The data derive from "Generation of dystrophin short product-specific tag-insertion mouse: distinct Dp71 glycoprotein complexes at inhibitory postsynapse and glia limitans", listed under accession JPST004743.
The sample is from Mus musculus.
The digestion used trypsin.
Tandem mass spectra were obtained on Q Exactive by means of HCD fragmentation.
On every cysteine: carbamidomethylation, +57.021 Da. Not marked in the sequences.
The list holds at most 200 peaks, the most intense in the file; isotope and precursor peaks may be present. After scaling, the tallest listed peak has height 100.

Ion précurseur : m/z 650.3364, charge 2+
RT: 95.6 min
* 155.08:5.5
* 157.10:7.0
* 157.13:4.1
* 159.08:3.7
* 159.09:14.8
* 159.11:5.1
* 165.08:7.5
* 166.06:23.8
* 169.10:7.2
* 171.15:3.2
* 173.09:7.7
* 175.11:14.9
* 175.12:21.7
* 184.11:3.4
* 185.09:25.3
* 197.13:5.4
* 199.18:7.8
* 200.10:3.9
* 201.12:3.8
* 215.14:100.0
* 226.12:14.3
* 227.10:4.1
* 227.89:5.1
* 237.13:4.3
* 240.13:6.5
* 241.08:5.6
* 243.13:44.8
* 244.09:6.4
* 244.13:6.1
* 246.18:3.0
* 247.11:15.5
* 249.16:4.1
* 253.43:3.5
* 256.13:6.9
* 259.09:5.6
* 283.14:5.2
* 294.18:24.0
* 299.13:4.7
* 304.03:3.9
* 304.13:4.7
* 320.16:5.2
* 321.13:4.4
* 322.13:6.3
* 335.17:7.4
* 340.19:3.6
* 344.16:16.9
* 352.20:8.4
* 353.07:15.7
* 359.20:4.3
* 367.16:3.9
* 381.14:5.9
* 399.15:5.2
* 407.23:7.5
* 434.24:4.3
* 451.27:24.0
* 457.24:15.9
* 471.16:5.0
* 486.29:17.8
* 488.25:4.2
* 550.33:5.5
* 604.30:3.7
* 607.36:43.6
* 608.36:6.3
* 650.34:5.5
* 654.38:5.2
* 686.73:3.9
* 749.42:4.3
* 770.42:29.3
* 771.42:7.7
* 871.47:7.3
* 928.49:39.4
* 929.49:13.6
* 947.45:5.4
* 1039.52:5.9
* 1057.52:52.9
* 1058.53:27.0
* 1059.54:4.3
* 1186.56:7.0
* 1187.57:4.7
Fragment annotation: internal GV 157.10, internal GT 159.08, a2 215.14, internal EE-H2O 241.08, b2 243.13, internal EE 259.09, internal YGV 320.16, y2-NH3 335.17, y2 352.20, y3-NH3 434.24, y3 451.27, y4 550.33, y5 607.36, y5 M+1 608.36, y6 770.42, y6 M+1 771.42, y7 871.47, y8 928.49, y8 M+1 929.49, y9-H2O 1039.52, y9 1057.52, y9 M+1 1058.53, y9 M+2 1059.54, y10 1186.56, y10 M+1 1187.57
Possible sequences: {"IEEGTYGVVYR(me)": 0.35}
Measured neutral mass: 1298.658 Da